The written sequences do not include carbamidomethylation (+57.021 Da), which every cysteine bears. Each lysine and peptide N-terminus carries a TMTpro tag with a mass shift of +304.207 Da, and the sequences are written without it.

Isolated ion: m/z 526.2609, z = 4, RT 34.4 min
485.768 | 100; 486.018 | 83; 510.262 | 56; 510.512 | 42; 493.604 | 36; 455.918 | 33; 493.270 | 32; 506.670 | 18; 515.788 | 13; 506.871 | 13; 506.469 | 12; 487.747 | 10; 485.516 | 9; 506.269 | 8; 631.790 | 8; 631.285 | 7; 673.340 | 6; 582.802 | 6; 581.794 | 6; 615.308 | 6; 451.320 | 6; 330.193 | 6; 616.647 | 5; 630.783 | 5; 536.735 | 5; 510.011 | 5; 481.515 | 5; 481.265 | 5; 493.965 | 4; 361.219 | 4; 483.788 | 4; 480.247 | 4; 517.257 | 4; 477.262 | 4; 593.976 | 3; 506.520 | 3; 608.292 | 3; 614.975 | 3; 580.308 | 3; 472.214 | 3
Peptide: RES[Phospho]GEEFRM[Oxidation]EK (0.90)
Chemical formula: C73[13C]14H143N20[15N]4O31PS
Matched intensity: 26%
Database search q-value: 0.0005
Protein: Alpha-2-macroglobulin receptor-associated protein (Lrpap1, P55302)
Protein positions: 51-61
Taxon: Mus musculus
Ion assignments:
* 330.193 = b3-H3PO4(2+)
* 451.320 = y1
* 472.214 = b5(2+)
* 483.788 = y5-CH4SO(2+)
* 487.747 = b6-H3PO4(2+)
* 510.262 = precursor-CH4SO(4+)
* 510.512 = precursor-CH4SO(4+) 13C
* 515.788 = y5(2+)
* 536.735 = b6(2+)
* 580.308 = y6(2+)
* 673.340 = y8(2+)

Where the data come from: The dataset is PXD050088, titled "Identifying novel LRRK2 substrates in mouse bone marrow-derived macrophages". Origin (species): Mus musculus. Sample details: material: bone marrow-derived macrophages. The digest was prepared with trypsin. The peptide ions were fragmented by CID; the mass spectrometer was Orbitrap Eclipse.